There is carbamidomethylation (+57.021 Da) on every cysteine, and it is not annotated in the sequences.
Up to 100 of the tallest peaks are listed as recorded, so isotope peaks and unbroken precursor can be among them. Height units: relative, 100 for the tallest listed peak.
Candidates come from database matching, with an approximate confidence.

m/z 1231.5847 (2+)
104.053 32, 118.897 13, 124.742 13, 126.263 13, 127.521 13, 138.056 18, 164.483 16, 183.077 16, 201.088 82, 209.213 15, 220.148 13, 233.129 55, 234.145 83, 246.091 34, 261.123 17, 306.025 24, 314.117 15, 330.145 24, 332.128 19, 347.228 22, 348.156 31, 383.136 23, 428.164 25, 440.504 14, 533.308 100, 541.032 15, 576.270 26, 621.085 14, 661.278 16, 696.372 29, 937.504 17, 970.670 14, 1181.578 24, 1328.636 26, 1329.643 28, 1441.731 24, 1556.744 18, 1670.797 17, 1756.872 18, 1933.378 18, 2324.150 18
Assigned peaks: 234.15 [y(2)], 347.23 [y(3)], 533.31 [y(4)], 696.37 [y(5)], 937.50 [y(7)], 1181.58 [y(9)], 1328.64 [y(10)], 1441.73 [y(11)], 1556.74 [y(12)], 1756.87 [y(14)], 201.09 [b(2)], 332.13 [b(3)], 183.08 [b(2)-H2O], 314.12 [b(3)-H2O], 428.16 [b(4)-H2O], 233.13 [int. PY-CO], 246.09 [int. MN], 261.12 [int. PY], 330.15 [int. PYS-H2O], 348.16 [int. PYS], 104.05 [Imm-M], 1329.64 [y(10) iso1]
Sequence: EAMNPYSLDIFEDQLYWISK
Posterior probability: 99%
Error: +1.5 ppm
Bonds covered: 12 of 19
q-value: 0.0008
Taxon: Homo sapiens
Order taken from the database: E1-A2, N4-Y6, S7-L8, E12-D13, Q14-L15, S19-K20

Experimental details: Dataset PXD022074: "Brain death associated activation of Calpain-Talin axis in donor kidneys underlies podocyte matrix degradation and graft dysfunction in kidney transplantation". Species sampled: Homo sapiens. Recorded for this sample: run type: fraction series; material: kidney cortex biopsy, pooled; fraction: gel slice 01. Protease for the digest: trypsin. The instrument was Q Exactive HF.